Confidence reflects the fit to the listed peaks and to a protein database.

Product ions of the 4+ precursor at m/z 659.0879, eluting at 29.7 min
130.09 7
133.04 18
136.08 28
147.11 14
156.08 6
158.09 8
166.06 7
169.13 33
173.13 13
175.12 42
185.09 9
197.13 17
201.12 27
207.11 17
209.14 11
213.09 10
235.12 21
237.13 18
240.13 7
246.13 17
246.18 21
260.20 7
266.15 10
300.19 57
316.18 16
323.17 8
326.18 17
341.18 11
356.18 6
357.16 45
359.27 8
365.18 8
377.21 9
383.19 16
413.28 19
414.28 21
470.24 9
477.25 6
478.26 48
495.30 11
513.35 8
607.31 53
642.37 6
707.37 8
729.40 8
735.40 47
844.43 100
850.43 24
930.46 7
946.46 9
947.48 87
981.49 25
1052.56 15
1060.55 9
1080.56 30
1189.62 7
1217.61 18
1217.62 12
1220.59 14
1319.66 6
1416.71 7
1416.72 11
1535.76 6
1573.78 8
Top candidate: [Carbamidomethyl]-RPIAFSDHVHPVC[Carbamidomethyl]LPDKETTTR (70%)
Explained peaks: 175.12 = y1+, 377.21 = y3+, 478.26 = y4+, 607.31 = y5+, 735.40 = y6+, 850.43 = y7+, 947.48 = y8+, 1060.55 = y9+, 1220.59 = y10+, 1319.66 = y11+, 1416.72 = y12+, 495.30 = b4+, 642.37 = b5+, 729.40 = b6+, 844.43 = b7+, 981.49 = b8+, 1080.56 = b9+, 1217.61 = b10+, 707.37 = b12++, 1573.78 = b13+, 158.09 = y1-NH3+, 930.46 = y8-NH3+, 1535.76 = y13-H2O+, 1052.56 = a9+, 1189.62 = a10+, 169.13 = internal PV-CO, 185.09 = internal PD-CO, 197.13 = internal PV, 209.14 = internal HV-CO, 213.09 = internal PD, 235.12 = internal HP, 237.13 = internal HV, 341.18 = internal PDK, 357.16 = internal PVC[Carbamidomethyl], 470.24 = internal PVC[Carbamidomethyl]L, 133.04 = imm C(cam)

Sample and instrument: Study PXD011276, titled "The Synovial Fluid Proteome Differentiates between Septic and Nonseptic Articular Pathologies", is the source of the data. In terms of species, the sample is from Equus caballus. Conditions of this sample: material: synovial fluid; health: healthy; collection: post mortem, abattoir; extract: ProteoMiner low-abundance protein enrichment, on-bead tryptic digest. Digestion was done with trypsin. MS used: Q Exactive.